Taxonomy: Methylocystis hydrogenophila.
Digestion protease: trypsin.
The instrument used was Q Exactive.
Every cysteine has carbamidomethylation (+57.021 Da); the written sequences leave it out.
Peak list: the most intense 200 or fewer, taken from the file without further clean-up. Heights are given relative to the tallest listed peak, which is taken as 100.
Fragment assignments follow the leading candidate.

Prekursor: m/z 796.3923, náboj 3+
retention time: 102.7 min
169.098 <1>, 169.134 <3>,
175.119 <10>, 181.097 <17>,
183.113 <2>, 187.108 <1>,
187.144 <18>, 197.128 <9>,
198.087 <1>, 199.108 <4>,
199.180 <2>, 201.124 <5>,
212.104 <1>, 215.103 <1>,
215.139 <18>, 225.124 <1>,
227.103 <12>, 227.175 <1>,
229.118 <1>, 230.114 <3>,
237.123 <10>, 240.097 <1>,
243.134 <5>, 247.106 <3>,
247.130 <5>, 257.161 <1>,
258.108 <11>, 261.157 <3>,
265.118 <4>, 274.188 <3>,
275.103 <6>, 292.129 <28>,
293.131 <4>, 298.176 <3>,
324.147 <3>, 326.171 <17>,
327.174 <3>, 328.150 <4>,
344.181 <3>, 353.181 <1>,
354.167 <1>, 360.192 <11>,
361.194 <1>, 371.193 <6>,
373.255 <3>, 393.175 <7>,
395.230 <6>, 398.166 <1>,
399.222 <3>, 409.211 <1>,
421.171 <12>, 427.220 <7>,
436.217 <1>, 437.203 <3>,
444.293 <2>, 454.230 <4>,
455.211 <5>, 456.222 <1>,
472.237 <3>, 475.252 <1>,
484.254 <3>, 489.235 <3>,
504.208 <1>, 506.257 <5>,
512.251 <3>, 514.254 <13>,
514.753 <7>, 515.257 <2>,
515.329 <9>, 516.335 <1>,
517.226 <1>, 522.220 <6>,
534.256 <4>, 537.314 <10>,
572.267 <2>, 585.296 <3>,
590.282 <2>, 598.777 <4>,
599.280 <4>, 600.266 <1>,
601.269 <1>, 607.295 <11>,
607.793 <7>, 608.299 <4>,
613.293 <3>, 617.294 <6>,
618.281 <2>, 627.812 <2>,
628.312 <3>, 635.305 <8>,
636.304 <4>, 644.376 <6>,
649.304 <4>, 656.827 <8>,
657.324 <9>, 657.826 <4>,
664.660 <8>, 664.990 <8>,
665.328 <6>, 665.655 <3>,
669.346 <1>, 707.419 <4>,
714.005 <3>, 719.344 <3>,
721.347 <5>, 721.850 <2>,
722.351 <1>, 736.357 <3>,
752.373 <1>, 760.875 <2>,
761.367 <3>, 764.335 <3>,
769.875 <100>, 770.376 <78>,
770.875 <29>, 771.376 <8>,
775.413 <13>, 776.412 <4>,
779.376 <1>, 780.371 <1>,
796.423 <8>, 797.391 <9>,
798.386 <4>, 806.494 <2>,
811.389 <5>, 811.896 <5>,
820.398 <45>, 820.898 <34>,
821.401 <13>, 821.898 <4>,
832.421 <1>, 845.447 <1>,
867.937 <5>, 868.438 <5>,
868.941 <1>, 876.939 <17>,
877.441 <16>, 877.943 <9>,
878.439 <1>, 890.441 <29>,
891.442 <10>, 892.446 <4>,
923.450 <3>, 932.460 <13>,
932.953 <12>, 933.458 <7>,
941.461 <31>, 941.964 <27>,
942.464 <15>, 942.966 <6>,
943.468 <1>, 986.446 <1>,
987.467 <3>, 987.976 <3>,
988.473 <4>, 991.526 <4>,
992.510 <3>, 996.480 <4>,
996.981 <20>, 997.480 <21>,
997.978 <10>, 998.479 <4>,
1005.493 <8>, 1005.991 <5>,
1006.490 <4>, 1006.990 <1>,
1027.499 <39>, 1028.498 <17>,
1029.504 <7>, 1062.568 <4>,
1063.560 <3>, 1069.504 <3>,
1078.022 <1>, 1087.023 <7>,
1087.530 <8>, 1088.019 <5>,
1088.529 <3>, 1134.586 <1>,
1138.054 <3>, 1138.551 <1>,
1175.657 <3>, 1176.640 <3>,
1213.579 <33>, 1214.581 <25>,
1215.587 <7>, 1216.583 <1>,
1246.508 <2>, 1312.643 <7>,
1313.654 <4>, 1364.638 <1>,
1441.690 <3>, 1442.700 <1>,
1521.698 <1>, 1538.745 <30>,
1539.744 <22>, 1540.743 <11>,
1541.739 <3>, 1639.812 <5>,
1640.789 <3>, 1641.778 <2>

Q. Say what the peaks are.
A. y1 +R (175.119), y2 +V (274.188), y3 +V (373.255), y4 +A (444.293), y5 +A (515.329), y6 +E (644.376), y7 +M (775.413), y8 +D (890.441), y9 +H (1027.499), y9++ (514.254), y10 +W (1213.579), y10++ (607.295), y11 +V (1312.643), y11++ (656.827), y12 +E (1441.690), y12++ (721.347), y13 +P (1538.745), y13++ (769.875), y14++ +T (820.398), y15++ +L (876.939), y16++ +E (941.461), y17++ +Q (1005.493), y18++ +Y (1087.023), b2 +LT (215.139), b4 +YQ (506.257), b5 +E (635.305), y2-NH3 (257.161), y10-NH3++ (598.777), y13-H2O++ (760.875), y13-NH3++ (761.367), y14-H2O++ (811.389), y15-H2O++ (867.937), y16-H2O++ (932.460), y17-H2O++ (996.480), y17-NH3++ (996.981), y18-H2O++ (1078.022), b2-H2O (197.128), b3-H2O (360.192), b4-NH3 (489.235), b5-H2O (617.294), b5-NH3 (618.281), a2 (187.144), internal TP-H2O (181.097), internal TP (199.108), internal EV-CO (201.124), internal EL-H2O (225.124), internal PE (227.103), internal EV (229.118), internal QE-CO (230.114), internal TY-CO (237.123), internal QE-H2O (240.097), internal EL (243.134), internal TY-H2O (247.106), internal QE (258.108), internal TY (265.118), internal YQ (292.129), internal WH (324.147), internal PEV (326.171), internal TPE (328.150), internal ELT (344.181), internal QEL-H2O (353.181), internal QEL (371.193), internal TYQ (393.175), internal YQE (421.171), internal TPEV (427.220), internal PEVW (512.251), internal TYQE (522.220), internal YQEL (534.256), internal PEVWHD (764.335), internal YQ isotope (293.131), internal PEV isotope (327.174), b3-H2O isotope (361.194), y9++ isotope (514.753), y9++ 2nd isotope (515.257), y5 isotope (516.335), y10-NH3++ isotope (599.280), y10++ isotope (607.793), y10++ 2nd isotope (608.299), b5 isotope (636.304), y11++ isotope (657.324), y11++ 2nd isotope (657.826), y12++ isotope (721.850), y12++ 2nd isotope (722.351), y13++ isotope (770.376), y13++ 2nd isotope (770.875), y13++ 3rd isotope (771.376), y7 isotope (776.412), y14-H2O++ isotope (811.896), y14++ isotope (820.898), y14++ 2nd isotope (821.401), y14++ 3rd isotope (821.898), y15-H2O++ isotope (868.438), y15-H2O++ 2nd isotope (868.941), y15++ isotope (877.441), y15++ 2nd isotope (877.943), y15++ 3rd isotope (878.439), y8 isotope (891.442), y8 2nd isotope (892.446), y16++ isotope (941.964), y16++ 2nd isotope (942.464), y16++ 3rd isotope (942.966), y17-NH3++ isotope (997.480), y17-NH3++ 2nd isotope (997.978), y17-NH3++ 3rd isotope (998.479), y17++ isotope (1005.991), y17++ 2nd isotope (1006.490), y17++ 3rd isotope (1006.990), y9 isotope (1028.498), y9 2nd isotope (1029.504), y18++ isotope (1087.530), y10 isotope (1214.581), y10 2nd isotope (1215.587), y10 3rd isotope (1216.583), y11 isotope (1313.654), y12 isotope (1442.700), y13 isotope (1539.744), y13 2nd isotope (1540.743), y13 3rd isotope (1541.739)

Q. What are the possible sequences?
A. LTYQELTPEVWHDMEAAVVR - 99%

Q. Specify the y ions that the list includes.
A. y1, y2, y3, y4, y5, y6, y7, y8, y9, y10, y11, y12, y13, y14, y15, y16, y17 and y18.

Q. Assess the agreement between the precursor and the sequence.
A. Error -3.2 ppm vs. calculated m/z 796.3949.